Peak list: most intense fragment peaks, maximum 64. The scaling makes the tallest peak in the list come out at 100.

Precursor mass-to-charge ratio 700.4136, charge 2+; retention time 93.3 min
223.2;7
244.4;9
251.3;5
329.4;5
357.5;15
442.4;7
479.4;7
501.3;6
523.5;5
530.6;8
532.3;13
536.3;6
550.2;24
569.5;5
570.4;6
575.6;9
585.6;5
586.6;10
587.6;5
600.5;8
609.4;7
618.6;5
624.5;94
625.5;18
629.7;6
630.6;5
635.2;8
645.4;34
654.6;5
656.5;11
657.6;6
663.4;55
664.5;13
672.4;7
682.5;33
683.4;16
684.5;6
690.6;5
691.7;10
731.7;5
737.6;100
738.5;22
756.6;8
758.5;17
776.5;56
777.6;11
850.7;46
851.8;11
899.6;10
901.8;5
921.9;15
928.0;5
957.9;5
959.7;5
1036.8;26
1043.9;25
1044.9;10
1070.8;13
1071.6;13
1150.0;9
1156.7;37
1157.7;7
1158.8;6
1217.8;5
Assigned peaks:
mz,ion
244.4,y2+ +PK
357.5,y3+ +L
624.5,y6+ +PAV
737.6,y7+ +L
850.7,y8+ +I
1036.8,y10+ +DA
1150.0,y11+ +I
575.6,y11++
251.3,b2+ +SY
479.4,b4+ +ID
550.2,b5+ +A
663.4,b6+ +I
776.5,b7+ +L
1156.7,b11+
532.3,b5-H2O+
645.4,b6-H2O+
758.5,b7-H2O+
223.2,a2+
691.7,precursor-H2O++
625.5,y6+ 13C
664.5,b6+ 13C
738.5,y7+ 13C
777.6,b7+ 13C
851.8,y8+ 13C
1157.7,b11+ 13C
ID: SYIDAILPAVLPK, 0.99
Monoisotopic mass: 1398.8123 Da; Precursor error: +0.3 ppm; Matched intensity: 67%; Bond coverage: 8 of 12; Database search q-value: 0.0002; Protein match: TonB family protein (MXAN_0821, Q1DE39); Residues: 400-412

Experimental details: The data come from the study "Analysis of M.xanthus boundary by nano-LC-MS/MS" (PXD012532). The sample analysed here came from Myxococcus xanthus DK 1622. Sample conditions: strain: DK1622; material: colony cells from interaction zone; medium: CTT agar (1.5%); pairing: wild type with wild type (non-boundary); genotype: wild type. For digestion, trypsin was used. Instrument used: LTQ Orbitrap Velos. Fragmentation used: CID. Fragment m/z values are accurate only to about 0.5.